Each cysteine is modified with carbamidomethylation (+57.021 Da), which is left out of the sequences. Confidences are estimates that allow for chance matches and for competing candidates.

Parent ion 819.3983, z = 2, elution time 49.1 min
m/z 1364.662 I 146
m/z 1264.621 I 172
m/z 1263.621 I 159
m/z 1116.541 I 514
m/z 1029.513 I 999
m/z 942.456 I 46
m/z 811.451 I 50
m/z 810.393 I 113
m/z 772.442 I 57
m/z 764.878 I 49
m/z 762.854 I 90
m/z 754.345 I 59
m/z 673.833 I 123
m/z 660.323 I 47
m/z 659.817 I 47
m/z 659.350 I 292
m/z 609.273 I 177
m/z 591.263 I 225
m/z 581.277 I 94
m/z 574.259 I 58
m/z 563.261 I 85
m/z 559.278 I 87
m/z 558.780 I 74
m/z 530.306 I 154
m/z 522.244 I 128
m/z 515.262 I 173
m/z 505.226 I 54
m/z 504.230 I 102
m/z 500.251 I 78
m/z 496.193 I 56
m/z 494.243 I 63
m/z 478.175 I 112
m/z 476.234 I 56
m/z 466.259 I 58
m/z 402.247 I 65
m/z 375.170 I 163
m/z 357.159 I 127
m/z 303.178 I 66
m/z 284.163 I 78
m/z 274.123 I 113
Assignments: 303.178 y2 +QR; 402.247 y3 +V; 530.306 y4 +Q; 659.350 y5 +E; 772.442 y6 +I; 1029.513 y8 +PC; 515.262 y8++; 1116.541 y9 +S; 558.780 y9++; 1263.621 y10 +F; 1364.662 y11 +T; 762.854 y12++ +C; 274.123 b2 +LC; 375.170 b3 +T; 522.244 b4 +F; 609.273 b5 +S; 673.833 y11-H2O++; 754.345 y12-NH3++; 357.159 b3-H2O; 504.230 b4-H2O; 591.263 b5-H2O; 494.243 a4; 581.277 a5; 810.393 precursor-H2O++; 559.278 y9++ 13C; 1264.621 y10 13C
Match: LCTFSPCIEQVQR
Est. probability: 0.99
Mods: only the fixed ones; Calculated mass: 1636.7701 Da; Error: +7.3 ppm; Intensity explained: 84%; Bonds covered: 10 of 12; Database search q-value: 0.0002

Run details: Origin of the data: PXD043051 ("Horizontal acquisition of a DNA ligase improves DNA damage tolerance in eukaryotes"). Sample source (organism): Adineta vaga. Bdelloid rotifer Adineta vaga was exposed to X-ray radiation and its soluble proteome was compared with non-irradiated animals at several times after irradiation. The aim was to find proteins induced by ionizing radiation, such as a horizontally acquired DNA ligase. Conditions of this sample: material: whole animal soluble protein extract. Proteins were cut into peptides with trypsin. Tandem mass spectra were obtained on timsTOF Pro.